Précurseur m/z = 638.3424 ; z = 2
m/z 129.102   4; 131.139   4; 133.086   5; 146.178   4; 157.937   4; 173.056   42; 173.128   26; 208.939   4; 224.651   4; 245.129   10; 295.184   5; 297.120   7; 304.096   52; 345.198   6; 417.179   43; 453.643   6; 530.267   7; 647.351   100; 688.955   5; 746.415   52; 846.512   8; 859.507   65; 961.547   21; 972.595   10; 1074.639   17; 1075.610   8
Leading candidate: [+43.0058]-EMLLVPFEVR
Assignment confidence: highly likely
Mods: carbamylation on the N-terminus; Precursor error: +0.7 ppm; Intensity explained: 73%; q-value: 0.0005; From protein: Ankyrin-1-like isoform X1 (LOC113497879, A0A7E5VYS0); Protein positions: 1230-1239; Protein's organism: Trichoplusia ni; Order not fixed by the main ion series: P6-R10
Ions assigned: b1 (173.06), int PF (245.13), b2 (304.10), b3 (417.18), b4 (530.27), y5 (647.35), y6 (746.42), y7 (859.51), y8 (972.60)

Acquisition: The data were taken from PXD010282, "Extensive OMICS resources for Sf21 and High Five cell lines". Species listed for the study: Spodoptera frugiperda and Trichoplusia ni. Sample conditions: strain: High Five; material: cells; extract: tryptic peptides, high pH reversed-phase prefractionated; method: MaxQuant Andromeda peak list, HCD FTMS. Proteolytic enzyme: trypsin. Where isotope peaks gave a fragment's charge, it was converted to its singly charged m/z.